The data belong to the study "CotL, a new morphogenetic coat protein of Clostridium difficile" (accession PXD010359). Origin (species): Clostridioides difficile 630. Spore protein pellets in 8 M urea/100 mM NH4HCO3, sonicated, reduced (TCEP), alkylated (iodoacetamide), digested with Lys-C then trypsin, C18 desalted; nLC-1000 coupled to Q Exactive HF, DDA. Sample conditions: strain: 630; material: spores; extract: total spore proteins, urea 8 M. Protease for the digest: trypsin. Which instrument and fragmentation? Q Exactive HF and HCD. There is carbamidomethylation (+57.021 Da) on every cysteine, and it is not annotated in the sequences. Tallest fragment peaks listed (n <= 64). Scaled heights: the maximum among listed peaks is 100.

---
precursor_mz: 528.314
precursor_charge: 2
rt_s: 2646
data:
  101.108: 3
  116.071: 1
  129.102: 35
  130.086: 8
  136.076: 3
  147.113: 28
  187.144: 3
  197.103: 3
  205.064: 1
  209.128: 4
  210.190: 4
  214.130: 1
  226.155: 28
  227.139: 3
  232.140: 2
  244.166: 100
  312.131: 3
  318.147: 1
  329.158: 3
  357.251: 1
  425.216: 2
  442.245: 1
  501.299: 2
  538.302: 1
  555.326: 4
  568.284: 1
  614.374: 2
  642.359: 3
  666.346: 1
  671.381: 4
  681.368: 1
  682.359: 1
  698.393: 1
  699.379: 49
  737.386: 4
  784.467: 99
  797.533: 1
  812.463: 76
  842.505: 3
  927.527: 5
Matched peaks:
- y1, 147.11
- y2, 244.17
- y3, 357.25
- y5, 501.30
- y8, 842.51
- b2, 214.13
- b3, 329.16
- b4, 442.25
- b5, 555.33
- b6, 642.36
- b7, 699.38
- b8, 812.46
- y1-H2O, 129.10
- y1-NH3, 130.09
- y2-H2O, 226.16
- y2-NH3, 227.14
- b2-NH3, 197.10
- b3-NH3, 312.13
- b4-NH3, 425.22
- b5-NH3, 538.30
- b7-H2O, 681.37
- b7-NH3, 682.36
- a7, 671.38
- a8, 784.47
- Imm-K, 101.11
Peptide: GRDLISGLPK
Probability: 99%
Mods: none
Theoretical neutral mass: 1054.6135 Da
Intensity explained: 93%
Bond coverage: 8 of 9
Protein's organism: Clostridioides difficile
Precursor neutral mass: 1054.613 Da
Order not fixed by the main ion series: G1-R2